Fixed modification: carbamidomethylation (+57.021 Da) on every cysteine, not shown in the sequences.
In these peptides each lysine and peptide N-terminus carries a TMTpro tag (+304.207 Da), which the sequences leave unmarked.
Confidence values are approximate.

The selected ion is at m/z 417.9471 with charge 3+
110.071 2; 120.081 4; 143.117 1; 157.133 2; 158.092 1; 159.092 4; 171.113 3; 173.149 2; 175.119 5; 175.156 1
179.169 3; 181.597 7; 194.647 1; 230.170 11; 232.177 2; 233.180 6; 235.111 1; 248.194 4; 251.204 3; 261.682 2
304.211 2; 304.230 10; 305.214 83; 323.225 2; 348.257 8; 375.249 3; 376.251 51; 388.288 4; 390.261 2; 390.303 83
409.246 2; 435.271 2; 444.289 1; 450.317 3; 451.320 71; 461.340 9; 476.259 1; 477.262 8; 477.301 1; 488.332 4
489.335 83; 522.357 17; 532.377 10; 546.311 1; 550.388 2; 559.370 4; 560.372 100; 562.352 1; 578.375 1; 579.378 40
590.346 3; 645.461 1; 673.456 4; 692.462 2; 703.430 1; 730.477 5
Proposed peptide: ALAIGAK, probability 0.65; alternatively ALALGAK, probability 0.35
I/L variants: identical fragment masses.
Peak assignments for the leading candidate:
* 451.320 = y(1) +K
* 522.357 = y(2) +A
* 261.682 = y(2)^2
* 579.378 = y(3) +G
* 692.462 = y(4) +I
* 376.251 = b(1) +A
* 489.335 = b(2) +L
* 560.372 = b(3) +A
* 673.456 = b(4) +I
* 730.477 = b(5) +G
* 562.352 = y(3)-NH3
* 348.257 = a(1)
* 461.340 = a(2)
* 532.377 = a(3)
* 645.461 = a(4)
* 143.117 = internal IG-CO
* 171.113 = internal IG
* 305.214 = intact tag

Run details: Taxonomy: Mus musculus. A TMTpro 16-plex reference sample built from liver proteomes of eight genetically divergent mouse strains serves as a standard to measure reporter-ion interference, using peptides carrying strain-specific missense variants. The same mixed standard was injected in triplicate with three acquisition methods (high-resolution MS2, SPS-MS3, real-time-search MS3), each with and without FAIMS ion mobility. Sample conditions: material: liver; mixed channels: liver from 8 mouse strains (129S1/SvImJ, A/J, C57BL/6J, CAST/EiJ, NOD/ShiLtJ, NZO/HlLtJ, PWK/PhJ, WSB/EiJ). Digestion of the proteins employed trypsin. Fragment spectra were generated by HCD and measured on Orbitrap Eclipse.